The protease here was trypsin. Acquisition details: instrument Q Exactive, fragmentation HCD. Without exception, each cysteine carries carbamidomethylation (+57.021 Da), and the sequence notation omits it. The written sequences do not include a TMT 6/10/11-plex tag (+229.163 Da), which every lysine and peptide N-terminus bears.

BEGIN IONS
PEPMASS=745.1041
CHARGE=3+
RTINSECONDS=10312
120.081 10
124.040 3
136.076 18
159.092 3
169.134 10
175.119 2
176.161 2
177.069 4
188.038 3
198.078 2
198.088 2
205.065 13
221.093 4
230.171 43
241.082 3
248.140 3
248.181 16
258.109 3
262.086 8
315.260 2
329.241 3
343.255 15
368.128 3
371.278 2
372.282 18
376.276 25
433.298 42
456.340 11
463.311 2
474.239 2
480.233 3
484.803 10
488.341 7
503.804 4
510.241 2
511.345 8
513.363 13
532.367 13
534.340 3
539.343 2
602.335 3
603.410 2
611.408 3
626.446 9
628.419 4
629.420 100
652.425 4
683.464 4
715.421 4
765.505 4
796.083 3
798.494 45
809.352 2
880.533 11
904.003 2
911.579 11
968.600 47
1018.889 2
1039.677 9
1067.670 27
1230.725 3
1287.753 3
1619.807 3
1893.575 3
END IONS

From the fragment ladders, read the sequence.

With m/z 745.1041 and charge 3+, the precursor has a neutral mass of 2232.290 Da.

Stepping through the y ions from the C-terminus, beginning from water plus a proton (19.018):
y1 376.276: +357.258 = K(+229.16)
y2 433.298: +57.022 = G
y3 532.367: +99.069 = V
y4 629.420: +97.053 = P
From the final y ion to the whole peptide (MH+): 1603.88 = a gap that this step does not resolve

Start at 1.007 (a proton) and follow the b series from the N-terminus:
b1 343.255: +342.248 = L/I with the terminal +229.16
b2 456.340: +113.085 = L/I
b3 513.363: +57.023 = G
b4 626.446: +113.083 = L/I
b5 683.464: +57.018 = G
b6 798.494: +115.030 = D
b7 911.579: +113.085 = L/I
b8 968.600: +57.021 = G
b9 1067.670: +99.070 = V
b10 1230.725: +163.055 = Y
b11 1287.753: +57.028 = G

Given the precursor mass, the b ion at 1287.753 and the y ion at 629.420 break bonds that are 317.13 apart: a gap that may be M + W (this step gives no order)

These singly charged ions give only part of the sequence: LLGLGDLGVYG<gap 317.13>PVGK. Read L as L or I.

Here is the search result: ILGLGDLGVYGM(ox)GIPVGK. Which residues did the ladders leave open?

317.13: M(ox)GI, 317.141 by calculation
The whole peptide comes to 2232.296 Da, against 2232.290 measured.

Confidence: 0.99
Identified fragments: 136.076 Imm-Y | 177.069 int GM(ox)-CO | 205.065 int GM(ox) | 221.093 int YG | 230.171 intact tag | 262.086 int GM(ox)G | 315.260 a1 | 343.255 b1 | 368.128 int YGM(ox) | 376.276 y1 | 433.298 y2 | 456.340 b2 | 513.363 b3 | 532.367 y3 | 611.408 y4-H2O | 626.446 b4 | 629.420 y4 | 683.464 b5 | 798.494 b6 | 911.579 b7 | 968.600 b8 | 1039.677 a9 | 1067.670 b9 | 1230.725 b10 | 1287.753 b11